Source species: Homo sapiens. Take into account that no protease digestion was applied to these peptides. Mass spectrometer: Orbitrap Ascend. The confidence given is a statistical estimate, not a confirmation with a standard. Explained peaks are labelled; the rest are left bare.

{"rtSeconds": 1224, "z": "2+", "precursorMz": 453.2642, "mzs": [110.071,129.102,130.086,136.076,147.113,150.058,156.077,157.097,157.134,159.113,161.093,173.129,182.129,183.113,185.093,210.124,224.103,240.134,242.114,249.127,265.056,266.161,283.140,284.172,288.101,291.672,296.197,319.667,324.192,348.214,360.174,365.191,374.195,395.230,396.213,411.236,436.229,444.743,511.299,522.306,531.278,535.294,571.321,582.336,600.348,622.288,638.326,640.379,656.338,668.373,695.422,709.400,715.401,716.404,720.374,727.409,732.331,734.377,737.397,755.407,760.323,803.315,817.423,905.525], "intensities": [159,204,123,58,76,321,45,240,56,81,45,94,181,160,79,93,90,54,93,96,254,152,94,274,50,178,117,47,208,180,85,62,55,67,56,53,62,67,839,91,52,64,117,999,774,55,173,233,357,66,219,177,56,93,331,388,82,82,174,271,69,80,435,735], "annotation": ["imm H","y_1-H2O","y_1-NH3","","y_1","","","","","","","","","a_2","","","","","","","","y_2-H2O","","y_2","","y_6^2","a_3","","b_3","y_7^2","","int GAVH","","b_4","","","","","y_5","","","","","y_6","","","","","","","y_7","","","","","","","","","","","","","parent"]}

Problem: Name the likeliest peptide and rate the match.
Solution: [Gln->pyro-Glu]-QVIAGAVHK [high, 99%]
Likely co-fragmented peptide: SPGQKGTVM (2+, m/z 452.73): y_1 150.058, b_2 185.093, b_3 242.114, y_2 249.127, y_5 535.294, b_7 656.338, y_7 720.374, b_8 755.407, y_8 817.423